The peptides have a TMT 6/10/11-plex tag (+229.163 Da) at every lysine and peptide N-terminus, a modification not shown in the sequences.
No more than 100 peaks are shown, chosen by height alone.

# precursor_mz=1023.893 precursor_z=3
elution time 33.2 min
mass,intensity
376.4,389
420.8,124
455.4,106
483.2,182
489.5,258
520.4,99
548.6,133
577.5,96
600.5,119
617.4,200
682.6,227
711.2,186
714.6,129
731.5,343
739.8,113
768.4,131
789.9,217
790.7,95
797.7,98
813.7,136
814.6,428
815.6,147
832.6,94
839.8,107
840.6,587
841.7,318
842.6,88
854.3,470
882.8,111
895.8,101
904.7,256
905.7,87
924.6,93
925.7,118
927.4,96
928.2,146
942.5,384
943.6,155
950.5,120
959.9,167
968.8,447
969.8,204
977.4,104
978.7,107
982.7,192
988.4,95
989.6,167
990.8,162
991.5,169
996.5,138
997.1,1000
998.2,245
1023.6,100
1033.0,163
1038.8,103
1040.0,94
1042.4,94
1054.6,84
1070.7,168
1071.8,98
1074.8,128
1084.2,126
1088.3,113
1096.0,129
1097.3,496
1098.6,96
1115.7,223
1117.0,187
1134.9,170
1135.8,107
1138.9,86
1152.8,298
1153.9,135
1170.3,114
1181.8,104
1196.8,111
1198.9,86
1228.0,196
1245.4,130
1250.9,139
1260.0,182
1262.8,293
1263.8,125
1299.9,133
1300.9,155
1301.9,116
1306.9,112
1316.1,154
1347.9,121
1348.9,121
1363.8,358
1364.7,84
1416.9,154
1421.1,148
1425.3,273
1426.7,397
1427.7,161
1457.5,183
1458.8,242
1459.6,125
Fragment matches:
m/z 376.4: y1 +K
m/z 489.5: y2 +L
m/z 617.4: y3 +Q
m/z 731.5: y4 +N
m/z 1262.8: y8
m/z 1363.8: y9 +T
m/z 882.8: y14++
m/z 988.4: y17++ +GPG
m/z 1115.7: y20++ +PTG
m/z 840.6: b4
m/z 1038.8: b6 +PT
m/z 548.6: b7++ +G
m/z 1152.8: b8 +G
m/z 1306.9: b10 +PG
m/z 711.2: b12++ +GG
m/z 904.7: b16++
m/z 968.8: b17++ +Q
m/z 1170.3: b20++ +QQM(+15.99)
m/z 1347.9: b23++ +NQL
m/z 600.5: y3-NH3
m/z 989.6: y6-NH3
m/z 455.4: a3
m/z 682.6: b11++ or y9++
m/z 854.3: b15++ or y13++
m/z 841.7: b4 M+1
m/z 1153.9: b8 M+1
m/z 1263.8: y8 M+1
m/z 1364.7: y9 M+1
Top candidate: GPVKPTGGPGGGGTQTQQQM(+15.99)NQLK
Estimated probability: 0.99
Other possibilities: none
Formula: C122[13C]12H224N35[15N]3O41S; Monoisotopic mass: 3068.6646 Da; Share of listed intensity explained: 35%; Backbone bonds with an ion: 13 of 23; Species: Homo sapiens

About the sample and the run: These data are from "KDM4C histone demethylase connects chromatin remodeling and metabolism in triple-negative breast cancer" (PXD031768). Source organism: Homo sapiens. The sample: extract: KDM4C chromatin immunoprecipitation (RIME). Cleavage enzyme: trypsin. Data were collected with CID fragmentation on LTQ Orbitrap Velos. The fragment scans are low resolution (about ±0.5 m/z).